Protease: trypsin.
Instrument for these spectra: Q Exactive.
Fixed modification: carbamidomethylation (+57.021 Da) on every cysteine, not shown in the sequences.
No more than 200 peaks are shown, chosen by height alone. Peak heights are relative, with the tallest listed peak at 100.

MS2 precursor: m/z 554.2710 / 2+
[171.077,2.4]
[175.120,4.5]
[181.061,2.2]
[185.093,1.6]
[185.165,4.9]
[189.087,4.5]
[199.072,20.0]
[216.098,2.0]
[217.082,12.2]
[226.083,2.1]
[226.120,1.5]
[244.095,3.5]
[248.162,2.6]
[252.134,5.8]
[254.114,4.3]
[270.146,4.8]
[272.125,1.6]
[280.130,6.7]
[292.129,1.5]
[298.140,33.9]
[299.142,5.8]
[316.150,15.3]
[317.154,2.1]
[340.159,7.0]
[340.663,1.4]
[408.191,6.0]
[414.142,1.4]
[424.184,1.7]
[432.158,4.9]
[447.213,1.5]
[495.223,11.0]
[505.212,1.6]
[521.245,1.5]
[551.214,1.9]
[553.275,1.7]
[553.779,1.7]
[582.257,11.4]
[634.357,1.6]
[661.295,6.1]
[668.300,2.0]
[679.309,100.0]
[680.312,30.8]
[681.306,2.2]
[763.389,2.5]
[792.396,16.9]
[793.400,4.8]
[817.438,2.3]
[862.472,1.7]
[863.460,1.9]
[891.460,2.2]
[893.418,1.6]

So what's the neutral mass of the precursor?
1106.527 Da, the result of (m/z minus 1.00728) times 2.

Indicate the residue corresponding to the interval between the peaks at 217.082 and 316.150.
The residue mass of valine (V) is 99.068, which matches the gap of 99.068.

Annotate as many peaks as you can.
- 248.162: y2
- 408.191: y3
- 495.223: y4
- 582.257: y5
- 679.309: y6
- 340.159: y6^2
- 792.396: y7
- 891.460: y8
- 217.082: b2
- 316.150: b3
- 661.295: y6-18
- 199.072: b2-18
- 298.140: b3-18
- 189.087: a2
- 185.093: internal PS
- 254.114: internal PSS-18
- 272.125: internal PSS
- 432.158: internal PSSC
- 299.142: b3-18 iso1
- 317.154: b3 iso1
- 340.663: y6^2 iso1
- 680.312: y6 iso1
- 793.400: y7 iso1

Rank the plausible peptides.
ESVLPSSCTK - 0.99